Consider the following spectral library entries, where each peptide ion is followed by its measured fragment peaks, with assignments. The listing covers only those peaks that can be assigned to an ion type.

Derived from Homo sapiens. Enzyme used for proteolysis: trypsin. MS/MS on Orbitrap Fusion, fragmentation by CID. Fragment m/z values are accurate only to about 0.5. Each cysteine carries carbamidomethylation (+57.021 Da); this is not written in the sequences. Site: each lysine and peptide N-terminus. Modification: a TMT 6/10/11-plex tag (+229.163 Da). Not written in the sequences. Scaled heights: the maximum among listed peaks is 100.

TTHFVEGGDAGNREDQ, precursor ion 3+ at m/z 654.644
```
285.21: 24% [b3(2+)]
358.81: 82% [b4(2+)]
408.39: 55% [b5(2+)]
432.24: 8% [b2]
472.90: 87% [b6(2+)]
501.60: 40% [b7(2+)]
529.97: 24% [b8(2+) or y4-17]
569.33: 60% [b3]
570.41: 13% [b3+i]
587.44: 100% [b9(2+)]
606.15: 61% [b15(3+)]
623.14: 85% [b10(2+)]
648.57: 8% [parent-18(3+)]
708.66: 9% [b12(2+)]
716.34: 18% [b4]
718.25: 41% [y6]
786.44: 9% [b13(2+)]
789.25: 35% [y7]
790.32: 9% [y7+i]
815.31: 12% [b5]
851.21: 14% [b14(2+)]
904.14: 14% [y8]
908.75: 31% [b15(2+)]
961.11: 14% [y9]
1018.14: 41% [y10]
1019.24: 15% [y10+i]
1147.17: 25% [y11]
1148.15: 10% [y11+i]
1246.22: 10% [y12]
```
Probability: 0.99

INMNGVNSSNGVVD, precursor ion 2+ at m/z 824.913
```
457.35: 13% [b2]
590.08: 18% [y6]
702.48: 27% [b4]
791.36: 38% [y8]
815.61: 20% [parent-18(2+)]
858.28: 100% [b6]
859.38: 12% [b6+i]
929.45: 29% [y10-18]
1059.46: 27% [b8]
1146.33: 17% [b9]
1260.34: 12% [b10]
1317.44: 13% [b11]
1416.60: 18% [b12]
```
Probability: 0.99